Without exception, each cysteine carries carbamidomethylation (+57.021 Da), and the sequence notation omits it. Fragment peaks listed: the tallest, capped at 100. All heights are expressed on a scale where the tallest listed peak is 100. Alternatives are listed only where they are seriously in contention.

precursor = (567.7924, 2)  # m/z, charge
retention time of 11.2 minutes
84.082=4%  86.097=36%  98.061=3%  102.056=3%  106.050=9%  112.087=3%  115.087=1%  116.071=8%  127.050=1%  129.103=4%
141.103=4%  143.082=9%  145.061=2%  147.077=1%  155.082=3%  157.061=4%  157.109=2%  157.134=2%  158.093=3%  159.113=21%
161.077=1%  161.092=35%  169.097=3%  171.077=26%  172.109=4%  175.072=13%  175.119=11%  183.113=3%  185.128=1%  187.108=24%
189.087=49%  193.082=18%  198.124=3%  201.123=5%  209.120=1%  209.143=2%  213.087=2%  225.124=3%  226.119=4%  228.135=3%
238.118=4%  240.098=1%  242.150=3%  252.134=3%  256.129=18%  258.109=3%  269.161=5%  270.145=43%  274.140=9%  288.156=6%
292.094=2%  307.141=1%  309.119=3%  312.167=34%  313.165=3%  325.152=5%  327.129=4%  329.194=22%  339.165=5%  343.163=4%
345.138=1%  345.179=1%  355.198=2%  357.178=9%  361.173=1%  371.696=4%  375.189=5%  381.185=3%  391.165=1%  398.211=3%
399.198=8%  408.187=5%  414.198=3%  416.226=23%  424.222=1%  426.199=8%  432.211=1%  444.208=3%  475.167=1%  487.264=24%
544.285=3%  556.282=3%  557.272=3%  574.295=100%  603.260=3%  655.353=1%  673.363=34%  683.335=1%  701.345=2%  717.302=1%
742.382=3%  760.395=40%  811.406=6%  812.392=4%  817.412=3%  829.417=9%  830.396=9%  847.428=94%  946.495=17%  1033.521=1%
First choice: TSVSSVSASPGR (99%)
Modifications: none
Chemical formula: C45H79N15O19
Calculated monoisotopic mass: 1133.5677 Da
Bond coverage: 10 of 11
From protein: IF rod domain-containing protein (NEFH, A0ABI7ZCU4)
Organism: Felis catus
Measured neutral mass: 1133.570 Da
Residues whose order the peaks leave open: P10-G11
Interpreted peaks: {"y6": 574.295, "y9": 847.428, "b2": 189.087, "b3-18": 270.145, "y8": 760.395, "a2": 161.092, "y7": 673.363, "y3-17": 312.167, "b2-18": 171.077, "internal SV": 187.108, "y5": 487.264, "y4": 416.226, "y3": 329.194, "internal SV-28": 159.113, "internal ASP": 256.129, "y10": 946.495, "internal SS": 175.072, "y1": 175.119, "internal SVS": 274.140, "y9-18": 829.417, "b4-18": 357.178, "y9-17": 830.396, "y4-17": 399.198, "b3": 288.156, "b4": 375.189, "internal SS-18": 157.061, "y8-18^2+": 371.696, "internal ASP-18": 238.118, "internal SASP": 343.163, "imm R-17": 112.087, "y8-18": 742.382, "internal SV-18": 169.097, "b5-18": 444.208, "y1-17": 158.093, "y6-18": 556.282, "internal PG": 155.082, "y4-18": 398.211, "y6-17": 557.272, "y1-18": 157.109, "b8-18": 701.345, "internal SS-28": 147.077, "y9^2+": 424.222, "internal SVSA": 345.179, "internal SVSS": 361.173, "y11": 1033.521, "y7-18": 655.353}

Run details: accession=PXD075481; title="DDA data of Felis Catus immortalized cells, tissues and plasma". Organism: Felis catus. Sample conditions: material: brain tissue; health: healthy. Enzyme: trypsin. Instrument = Q Exactive HF; fragmentation = HCD.